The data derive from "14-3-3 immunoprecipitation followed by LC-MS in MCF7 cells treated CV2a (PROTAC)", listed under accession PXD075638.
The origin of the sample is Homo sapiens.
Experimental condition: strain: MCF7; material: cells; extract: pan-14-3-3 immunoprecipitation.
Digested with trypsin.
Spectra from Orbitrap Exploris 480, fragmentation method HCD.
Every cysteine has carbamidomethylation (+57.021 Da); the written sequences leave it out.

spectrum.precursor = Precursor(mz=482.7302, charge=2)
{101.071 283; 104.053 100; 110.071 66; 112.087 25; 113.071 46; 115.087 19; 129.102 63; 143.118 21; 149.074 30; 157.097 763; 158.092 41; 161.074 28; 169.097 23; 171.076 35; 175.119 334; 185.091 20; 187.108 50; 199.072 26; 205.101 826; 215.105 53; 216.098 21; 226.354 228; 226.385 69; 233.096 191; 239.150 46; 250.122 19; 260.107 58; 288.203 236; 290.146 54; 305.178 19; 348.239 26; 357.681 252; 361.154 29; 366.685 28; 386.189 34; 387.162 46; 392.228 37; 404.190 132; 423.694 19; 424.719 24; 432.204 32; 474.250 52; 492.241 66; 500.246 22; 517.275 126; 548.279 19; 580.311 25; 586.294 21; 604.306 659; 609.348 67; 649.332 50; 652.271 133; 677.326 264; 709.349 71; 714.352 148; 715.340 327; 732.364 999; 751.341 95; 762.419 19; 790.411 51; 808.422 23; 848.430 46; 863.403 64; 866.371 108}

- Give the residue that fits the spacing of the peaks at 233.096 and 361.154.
  A gap of 128.058 fits glutamine (Q), residue mass 128.059.

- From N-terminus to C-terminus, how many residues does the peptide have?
  Number of residues: 8.

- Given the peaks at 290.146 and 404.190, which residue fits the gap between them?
  The difference is 114.044, which corresponds to asparagine (N), residue mass 114.043.

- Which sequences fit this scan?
  #1 TMQSLNDR - firm

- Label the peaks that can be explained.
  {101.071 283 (Q immonium); 104.053 100 (M immonium); 110.071 66 (unassigned); 112.087 25 (R-NH3 immonium); 113.071 46 (unassigned); 115.087 19 (unassigned); 129.102 63 (unassigned); 143.118 21 (unassigned); 149.074 30 (unassigned); 157.097 763 (unassigned); 158.092 41 (y1-NH3); 161.074 28 (unassigned); 169.097 23 (unassigned); 171.076 35 (unassigned); 175.119 334 (y1); 185.091 20 (unassigned); 187.108 50 (unassigned); 199.072 26 (unassigned); 205.101 826 (a2); 215.105 53 (unassigned); 216.098 21 (internal QS); 226.354 228 (unassigned); 226.385 69 (unassigned); 233.096 191 (b2); 239.150 46 (unassigned); 250.122 19 (unassigned); 260.107 58 (internal MQ); 288.203 236 (unassigned); 290.146 54 (y2); 305.178 19 (unassigned); 348.239 26 (unassigned); 357.681 252 (y6-H2O++); 361.154 29 (b3); 366.685 28 (y6++); 386.189 34 (unassigned); 387.162 46 (y3-NH3); 392.228 37 (unassigned); 404.190 132 (y3); 423.694 19 (y7-NH3++); 424.719 24 (unassigned); 432.204 32 (y7++); 474.250 52 (unassigned); 492.241 66 (unassigned); 500.246 22 (y4-NH3); 517.275 126 (y4); 548.279 19 (unassigned); 580.311 25 (unassigned); 586.294 21 (y5-H2O); 604.306 659 (y5); 609.348 67 (unassigned); 649.332 50 (unassigned); 652.271 133 (unassigned); 677.326 264 (unassigned); 709.349 71 (unassigned); 714.352 148 (y6-H2O); 715.340 327 (y6-NH3); 732.364 999 (y6); 751.341 95 (unassigned); 762.419 19 (unassigned); 790.411 51 (unassigned); 808.422 23 (unassigned); 848.430 46 (unassigned); 863.403 64 (y7); 866.371 108 (unassigned)}

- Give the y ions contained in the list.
  y1, y2, y3, y4, y5, y6 and y7.

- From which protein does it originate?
  Keratin, type I cytoskeletal 18 (KRT18, P05783), residues 83 to 90 (other genes whose proteins hold it: 1).